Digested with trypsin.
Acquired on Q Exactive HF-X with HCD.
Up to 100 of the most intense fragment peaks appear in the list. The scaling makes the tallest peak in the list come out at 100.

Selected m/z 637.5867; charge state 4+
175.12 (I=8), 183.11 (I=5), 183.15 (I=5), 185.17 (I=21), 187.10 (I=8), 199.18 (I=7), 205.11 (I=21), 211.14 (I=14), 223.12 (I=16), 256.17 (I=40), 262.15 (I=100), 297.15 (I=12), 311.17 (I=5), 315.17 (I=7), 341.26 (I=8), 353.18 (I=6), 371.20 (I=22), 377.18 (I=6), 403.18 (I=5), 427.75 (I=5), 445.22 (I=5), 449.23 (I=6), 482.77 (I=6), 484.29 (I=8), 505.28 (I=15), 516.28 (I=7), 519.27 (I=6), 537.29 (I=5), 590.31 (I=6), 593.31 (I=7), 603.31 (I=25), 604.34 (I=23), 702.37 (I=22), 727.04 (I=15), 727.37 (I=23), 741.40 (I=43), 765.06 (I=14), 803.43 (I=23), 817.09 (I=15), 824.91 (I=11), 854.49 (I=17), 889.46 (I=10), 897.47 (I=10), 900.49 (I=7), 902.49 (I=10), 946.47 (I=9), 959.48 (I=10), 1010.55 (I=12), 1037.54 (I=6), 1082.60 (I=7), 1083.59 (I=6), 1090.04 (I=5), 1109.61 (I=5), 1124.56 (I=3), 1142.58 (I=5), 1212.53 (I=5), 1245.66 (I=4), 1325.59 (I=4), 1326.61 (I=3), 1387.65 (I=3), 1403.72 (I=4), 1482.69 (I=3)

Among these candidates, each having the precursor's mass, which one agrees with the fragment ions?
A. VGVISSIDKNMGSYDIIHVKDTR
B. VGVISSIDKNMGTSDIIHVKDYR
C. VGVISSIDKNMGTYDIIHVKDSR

Selected: C, VGVISSIDKNMGTYDIIHVKDSR. In terms of matched b and y ions, the counts are 8 for A, 9 for B and 19 for C.

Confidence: almost certain
Interpreted peaks: 175.12 = y1+, 256.17 = b3+, 262.15 = y2+, 371.20 = y6++, 377.18 = y3+, 403.18 = int SSID, 427.75 = y7++, 484.29 = y8++, 505.28 = y4+, 604.34 = y5+, 702.37 = y12++, 727.04 = y19+++, 741.40 = y6+, 824.91 = y14++, 854.49 = y7+, 946.47 = y16++, 1082.60 = y9+, 1090.04 = y19++, 1245.66 = y10+, 1403.72 = y12+